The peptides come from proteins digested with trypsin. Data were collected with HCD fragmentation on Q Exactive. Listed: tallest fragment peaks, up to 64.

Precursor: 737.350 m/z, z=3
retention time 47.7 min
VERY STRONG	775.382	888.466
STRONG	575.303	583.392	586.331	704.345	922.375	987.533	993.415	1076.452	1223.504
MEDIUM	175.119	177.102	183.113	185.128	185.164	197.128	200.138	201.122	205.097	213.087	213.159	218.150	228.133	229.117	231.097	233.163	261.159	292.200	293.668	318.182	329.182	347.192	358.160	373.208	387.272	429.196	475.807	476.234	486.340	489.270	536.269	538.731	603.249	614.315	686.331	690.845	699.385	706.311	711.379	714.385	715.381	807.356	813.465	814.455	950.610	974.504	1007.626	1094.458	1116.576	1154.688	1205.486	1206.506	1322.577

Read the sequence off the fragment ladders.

The 3+ precursor at m/z 737.350 corresponds to a neutral mass of 2209.028 Da.

y fragments, read from the C-terminus, starting with one water and one proton (19.018):
y2 218.150: +199.132 = a gap that may be A + K (this step gives no order)
y3 347.192: +129.042 = E
y4 476.234: +129.042 = E
y5 575.303: +99.069 = V
y6 704.345: +129.042 = E
y7 775.382: +71.037 = A
y8 888.466: +113.084 = L/I
y9 987.533: +99.067 = V
y10 1116.576: +129.043 = possibly E
What remains between the final y ion and the whole peptide (MH+)? 1093.46 = a gap, left open

From the N-terminus, the b series, with one proton (1.007) as its origin:
b 706.311: +705.304 = a gap, left open
b 807.356: +101.045 = T
b 922.375: +115.019 = D
b 993.415: +71.040 = A
b 1094.458: +101.043 = T
b 1223.504: +129.046 = possibly E
b 1322.577: +99.073 = V

Partial sequence: <705.304>TDAT<129.046>VLAEVEE<199.132>. L is written for L/I.

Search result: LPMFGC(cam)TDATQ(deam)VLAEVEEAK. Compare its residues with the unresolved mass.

705.304 Da is LPMFGC(cam), whose residues add up to 705.298.
129.046 Da is Q(deam), whose residues add up to 129.043.
199.132 Da is AK, whose residues add up to 199.132.
Whole peptide: calculated 2209.028 Da, measured 2209.028.

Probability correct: 99%
Fragment ions:
177.102,int(FG-CO)
185.128,int(LA)
185.164,int(VL-CO)
200.138,y2-H2O
201.122,y2-NH3
205.097,int(FG)
213.087,int(TQ(deam)-H2O)
213.159,int(VL)
218.150,y2
229.117,int(Q(deam)V)
231.097,int(TQ(deam))
329.182,y3-H2O
347.192,y3
358.160,int(EVE)
429.196,int(AEVE)
476.234,y4
575.303,y5
686.331,y6-H2O
704.345,y6
706.311,b6
775.382,y7
807.356,b7
888.466,y8
922.375,b8
987.533,y9
993.415,b9
1076.452,b10-H2O
1094.458,b10
1116.576,y10
1205.486,b11-H2O
1223.504,b11
1322.577,b12